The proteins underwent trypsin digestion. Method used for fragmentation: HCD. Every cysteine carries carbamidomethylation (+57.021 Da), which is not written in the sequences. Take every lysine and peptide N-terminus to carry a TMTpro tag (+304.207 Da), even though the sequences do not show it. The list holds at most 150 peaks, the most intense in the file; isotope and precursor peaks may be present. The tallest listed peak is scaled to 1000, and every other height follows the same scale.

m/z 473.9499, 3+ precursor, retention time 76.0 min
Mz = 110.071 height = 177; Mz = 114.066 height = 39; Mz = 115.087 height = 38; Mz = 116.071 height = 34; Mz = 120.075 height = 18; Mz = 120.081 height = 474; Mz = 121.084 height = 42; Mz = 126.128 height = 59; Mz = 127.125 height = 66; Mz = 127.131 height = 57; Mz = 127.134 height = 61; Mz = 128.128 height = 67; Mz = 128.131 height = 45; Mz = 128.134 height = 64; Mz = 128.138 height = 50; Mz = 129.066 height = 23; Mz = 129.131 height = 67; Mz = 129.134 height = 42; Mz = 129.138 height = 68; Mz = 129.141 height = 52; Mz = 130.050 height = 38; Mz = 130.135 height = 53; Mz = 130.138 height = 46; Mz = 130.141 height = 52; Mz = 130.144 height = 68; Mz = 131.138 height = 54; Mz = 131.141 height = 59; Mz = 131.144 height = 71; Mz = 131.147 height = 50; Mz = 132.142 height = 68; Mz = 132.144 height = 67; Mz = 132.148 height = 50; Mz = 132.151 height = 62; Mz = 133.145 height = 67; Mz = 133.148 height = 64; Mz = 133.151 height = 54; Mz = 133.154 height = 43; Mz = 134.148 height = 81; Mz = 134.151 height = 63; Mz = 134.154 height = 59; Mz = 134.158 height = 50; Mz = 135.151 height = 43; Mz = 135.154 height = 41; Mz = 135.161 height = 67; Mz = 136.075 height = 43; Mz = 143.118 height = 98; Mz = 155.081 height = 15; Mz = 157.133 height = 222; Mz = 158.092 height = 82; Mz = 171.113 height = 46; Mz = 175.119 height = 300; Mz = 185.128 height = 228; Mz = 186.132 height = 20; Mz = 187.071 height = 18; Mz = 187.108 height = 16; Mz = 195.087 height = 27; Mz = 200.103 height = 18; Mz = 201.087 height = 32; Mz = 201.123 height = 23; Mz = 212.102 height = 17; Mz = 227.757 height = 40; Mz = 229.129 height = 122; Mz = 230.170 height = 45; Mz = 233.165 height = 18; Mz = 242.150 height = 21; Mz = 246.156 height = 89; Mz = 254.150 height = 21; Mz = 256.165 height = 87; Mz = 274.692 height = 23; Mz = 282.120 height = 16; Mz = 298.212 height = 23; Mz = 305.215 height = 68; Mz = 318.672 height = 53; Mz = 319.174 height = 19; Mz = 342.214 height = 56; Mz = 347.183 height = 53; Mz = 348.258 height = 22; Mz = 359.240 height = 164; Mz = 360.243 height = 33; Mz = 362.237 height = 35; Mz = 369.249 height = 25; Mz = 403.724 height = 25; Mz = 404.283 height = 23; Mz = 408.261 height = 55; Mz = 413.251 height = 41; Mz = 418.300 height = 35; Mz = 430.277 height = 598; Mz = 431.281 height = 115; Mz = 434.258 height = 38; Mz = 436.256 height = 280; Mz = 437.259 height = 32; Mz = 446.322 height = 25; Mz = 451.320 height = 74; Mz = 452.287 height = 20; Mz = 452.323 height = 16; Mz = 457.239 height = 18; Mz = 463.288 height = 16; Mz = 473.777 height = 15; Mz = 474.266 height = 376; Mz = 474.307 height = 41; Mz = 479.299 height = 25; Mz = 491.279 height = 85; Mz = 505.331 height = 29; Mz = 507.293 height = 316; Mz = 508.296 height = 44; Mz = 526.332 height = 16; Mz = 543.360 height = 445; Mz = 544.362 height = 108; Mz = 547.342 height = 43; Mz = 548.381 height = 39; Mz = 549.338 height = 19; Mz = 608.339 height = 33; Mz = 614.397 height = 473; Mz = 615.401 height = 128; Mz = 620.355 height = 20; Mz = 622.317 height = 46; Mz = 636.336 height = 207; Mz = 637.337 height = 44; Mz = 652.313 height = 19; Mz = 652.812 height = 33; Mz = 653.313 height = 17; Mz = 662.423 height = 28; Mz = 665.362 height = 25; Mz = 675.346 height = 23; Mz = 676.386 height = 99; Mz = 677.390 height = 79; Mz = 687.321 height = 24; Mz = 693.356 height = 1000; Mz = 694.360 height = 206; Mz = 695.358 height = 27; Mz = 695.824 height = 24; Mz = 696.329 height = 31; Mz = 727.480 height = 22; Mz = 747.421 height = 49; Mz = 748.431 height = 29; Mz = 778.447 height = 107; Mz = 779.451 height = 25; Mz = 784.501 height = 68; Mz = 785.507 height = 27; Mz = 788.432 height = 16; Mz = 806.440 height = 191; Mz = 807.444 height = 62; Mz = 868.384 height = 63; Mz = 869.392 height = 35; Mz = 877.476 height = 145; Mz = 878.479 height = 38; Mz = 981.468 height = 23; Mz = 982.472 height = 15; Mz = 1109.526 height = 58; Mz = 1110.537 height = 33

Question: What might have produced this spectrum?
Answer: {"MAEGLALALAR": "99%"}

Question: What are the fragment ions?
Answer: reporter at 126.128 | reporter at 127.125 | reporter at 127.131 | reporter at 127.134 | reporter at 128.128 | reporter at 128.131 | reporter at 128.134 | reporter at 128.138 | reporter at 129.131 | reporter at 129.134 | reporter at 129.138 | reporter at 129.141 | reporter at 130.135 | reporter at 130.138 | reporter at 130.141 | reporter at 130.144 | reporter at 131.138 | reporter at 131.141 | reporter at 131.144 | reporter at 131.147 | reporter at 132.142 | reporter at 132.144 | reporter at 132.148 | reporter at 132.151 | reporter at 133.145 | reporter at 133.148 | reporter at 133.151 | reporter at 133.154 | reporter at 134.148 | reporter at 134.151 | reporter at 134.154 | reporter at 134.158 | reporter at 135.151 | reporter at 135.154 | reporter at 135.161 | int. GL-CO at 143.118 | int. LA-CO at 157.133 | y1-NH3 at 158.092 | int. GL at 171.113 | y1 at 175.119 | int. LA at 185.128 | int. LA isotope at 186.132 | int. EG at 187.071 | int. AE at 201.087 | y2-NH3 at 229.129 | int. GLA at 242.150 | y2 at 246.156 | int. ALA at 256.165 | int. LAL at 298.212 | whole tag at 305.215 | y3-NH3 at 342.214 | y3 at 359.240 | y3 isotope at 360.243 | int. LALA at 369.249 | a1 at 408.261 | y4-NH3 at 413.251 | y4 at 430.277 | y4 isotope at 431.281 | b1 at 436.256 | b1 isotope at 437.259 | a2 at 479.299 | b2 at 507.293 | b2 isotope at 508.296 | y5-NH3 at 526.332 | y5 at 543.360 | y5 isotope at 544.362 | a3 at 608.339 | y6 at 614.397 | y6 isotope at 615.401 | b3 at 636.336 | b3 isotope at 637.337 | a4 at 665.362 | b4-H2O at 675.346 | b4 at 693.356 | b4 isotope at 694.360 | b4 2nd isotope at 695.358 | y7 at 727.480 | a5 at 778.447 | a5 isotope at 779.451 | y8 at 784.501 | y8 isotope at 785.507 | b5-H2O at 788.432 | b5 at 806.440 | b5 isotope at 807.444 | b6 at 877.476 | b6 isotope at 878.479

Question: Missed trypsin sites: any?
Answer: Missed sites: 0.